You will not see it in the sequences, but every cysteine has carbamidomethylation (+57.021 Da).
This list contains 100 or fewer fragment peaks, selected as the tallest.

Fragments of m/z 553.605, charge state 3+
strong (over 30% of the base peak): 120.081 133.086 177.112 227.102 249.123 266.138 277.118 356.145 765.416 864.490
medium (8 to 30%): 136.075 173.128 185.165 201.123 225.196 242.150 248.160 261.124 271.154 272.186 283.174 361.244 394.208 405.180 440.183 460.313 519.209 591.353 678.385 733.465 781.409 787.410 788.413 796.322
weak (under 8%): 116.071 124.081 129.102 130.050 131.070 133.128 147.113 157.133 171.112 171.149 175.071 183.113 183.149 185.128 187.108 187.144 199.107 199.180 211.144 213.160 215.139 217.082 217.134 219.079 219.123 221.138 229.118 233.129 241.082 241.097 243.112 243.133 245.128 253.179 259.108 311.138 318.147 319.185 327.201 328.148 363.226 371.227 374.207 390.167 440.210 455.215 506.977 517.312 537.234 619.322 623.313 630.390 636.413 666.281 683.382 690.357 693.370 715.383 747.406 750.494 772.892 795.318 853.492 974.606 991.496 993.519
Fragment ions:
mz,ion
147.113,y1 +K
248.160,y2 +T
361.244,y3 +L
460.313,y4 +V
591.353,y5 +M
678.385,y6 +S
765.416,y7 +S
864.490,y8 +V
993.519,y9 +E
130.050,b1 +[Acetyl]-S
277.118,b2 +F
440.183,b3 +Y
537.234,b4 +P
666.281,b5 +E
795.318,b6 +E
129.102,y1-H2O
116.071,y2-NH3^2+
747.406,y7-H2O
374.207,y7-H2O^2+
259.108,b2-H2O
249.123,a2
318.147,SMV internal
356.145,PEE internal
390.167,YPE internal
405.180,VSSM internal
455.215,PEEV internal
519.209,YPEE internal
120.081,imm(F)
136.075,imm(Y)
Suggested sequence: [Acetyl]-SFYPEEVSSMVLTK (very high)
Modifications: acetylation on the N-terminus
Chemical formula: C75H115N15O25S
Monoisotopic mass: 1657.7909 Da
Explained intensity: 47%
Measured neutral mass: 1657.793 Da
Order not fixed by the main ion series: none

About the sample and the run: Organism of origin: Homo sapiens. Recorded for this sample: strain: A549; material: cells; treatment: TNF-alpha; extract: FLAG-TNF receptor complex pull-down, in-gel digestion; method: SILAC labelling; fraction: 4. The peptides result from digestion with trypsin. Frag. method: HCD.